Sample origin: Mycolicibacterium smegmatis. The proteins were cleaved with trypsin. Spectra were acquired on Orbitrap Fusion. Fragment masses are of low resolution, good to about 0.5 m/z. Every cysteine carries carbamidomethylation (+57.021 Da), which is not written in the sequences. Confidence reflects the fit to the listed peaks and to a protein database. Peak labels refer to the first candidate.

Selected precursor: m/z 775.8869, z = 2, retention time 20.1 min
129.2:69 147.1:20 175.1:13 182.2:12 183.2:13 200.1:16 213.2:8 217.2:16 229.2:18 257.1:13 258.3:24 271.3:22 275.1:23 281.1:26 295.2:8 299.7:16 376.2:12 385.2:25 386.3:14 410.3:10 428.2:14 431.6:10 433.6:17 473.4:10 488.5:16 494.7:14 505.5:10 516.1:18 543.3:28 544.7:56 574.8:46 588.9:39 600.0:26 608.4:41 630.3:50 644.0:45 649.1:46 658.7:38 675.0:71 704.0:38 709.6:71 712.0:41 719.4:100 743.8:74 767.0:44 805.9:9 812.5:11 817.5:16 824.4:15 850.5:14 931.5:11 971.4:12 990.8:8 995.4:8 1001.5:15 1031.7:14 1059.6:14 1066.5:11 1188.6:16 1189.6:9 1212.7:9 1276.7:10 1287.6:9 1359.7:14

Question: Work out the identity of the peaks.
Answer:
129.2: y1-H2O
147.1: y1
182.2: b2-H2O
183.2: b2-NH3
200.1: b2
257.1: y2-H2O
271.3: a3
275.1: y2
281.1: b3-H2O
385.2: y3-H2O
410.3: b4-H2O
428.2: b4
516.1: y4
574.8: b10²⁺
712.0: y12²⁺
767.0: p-H2O²⁺
995.4: y8
1276.7: b11

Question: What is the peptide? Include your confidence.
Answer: KAVEQNAM[Oxidation]M[Oxidation]LQQK
Estimated confidence: 0.99
Other candidates: n/a

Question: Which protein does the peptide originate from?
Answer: 35 kDa protein (MSMEG_2695, A0QVU2), residues 135 to 147.

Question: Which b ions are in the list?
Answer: b2, b4, b10 and b11.

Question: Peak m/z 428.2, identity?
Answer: mz=428.2; ion=b4; description=the first 4 residues (KAVE), charge 1+

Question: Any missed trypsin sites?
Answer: Count: 1. Location: after K1.